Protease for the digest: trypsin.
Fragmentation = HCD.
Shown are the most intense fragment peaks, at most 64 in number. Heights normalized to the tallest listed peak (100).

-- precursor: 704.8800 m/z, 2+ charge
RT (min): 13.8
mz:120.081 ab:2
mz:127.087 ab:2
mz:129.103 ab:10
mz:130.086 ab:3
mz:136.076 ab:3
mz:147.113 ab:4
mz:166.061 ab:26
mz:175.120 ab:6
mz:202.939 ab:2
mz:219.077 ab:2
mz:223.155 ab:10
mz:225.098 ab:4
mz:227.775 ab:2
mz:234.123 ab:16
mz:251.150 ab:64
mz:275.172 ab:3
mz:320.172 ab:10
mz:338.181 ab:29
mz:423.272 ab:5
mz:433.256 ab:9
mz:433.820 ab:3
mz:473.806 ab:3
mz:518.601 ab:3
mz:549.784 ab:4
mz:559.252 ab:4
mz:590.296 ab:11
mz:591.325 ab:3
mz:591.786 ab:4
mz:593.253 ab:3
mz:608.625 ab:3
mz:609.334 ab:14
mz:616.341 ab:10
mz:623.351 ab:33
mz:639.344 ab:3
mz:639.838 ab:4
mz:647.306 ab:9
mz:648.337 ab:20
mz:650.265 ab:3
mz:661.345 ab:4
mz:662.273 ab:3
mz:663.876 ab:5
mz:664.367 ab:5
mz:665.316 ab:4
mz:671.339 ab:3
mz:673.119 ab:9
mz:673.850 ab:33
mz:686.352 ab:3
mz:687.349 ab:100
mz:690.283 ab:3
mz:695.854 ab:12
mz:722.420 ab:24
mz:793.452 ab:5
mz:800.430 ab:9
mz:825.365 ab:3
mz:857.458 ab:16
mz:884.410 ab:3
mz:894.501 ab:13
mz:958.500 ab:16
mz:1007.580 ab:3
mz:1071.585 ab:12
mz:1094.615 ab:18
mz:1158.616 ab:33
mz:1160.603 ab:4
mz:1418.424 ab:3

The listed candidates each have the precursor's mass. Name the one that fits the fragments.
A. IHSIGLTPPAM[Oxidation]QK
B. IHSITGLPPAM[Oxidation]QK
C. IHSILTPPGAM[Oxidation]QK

Answer: B, IHSITGLPPAM[Oxidation]QK. The b and y ion matches total 11 for A, 14 for B and 9 for C.

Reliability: probable, 90%
Fragment matches: 129.103 is y1-H2O+; 130.086 is y1-NH3+; 147.113 is y1+; 219.077 is int(AM[Oxidation]); 223.155 is a2+; 225.098 is int(HS); 251.150 is b2+; 275.172 is y2+; 320.172 is b3-H2O+; 338.181 is b3+; 433.256 is b4-H2O+; 590.296 is y5+; 591.325 is b6-H2O+; 609.334 is b6+; 616.341 is y12-CH4SO++; 623.351 is y6-CH4SO+; 639.344 is y12-H2O++; 648.337 is y12++; 687.349 is y6+; 722.420 is b7+; 793.452 is y8-CH4SO+; 800.430 is y7+; 857.458 is y8+; 894.501 is y9-CH4SO+; 958.500 is y9+; 1007.580 is y10-CH4SO+; 1071.585 is y10+; 1094.615 is y11-CH4SO+; 1158.616 is y11+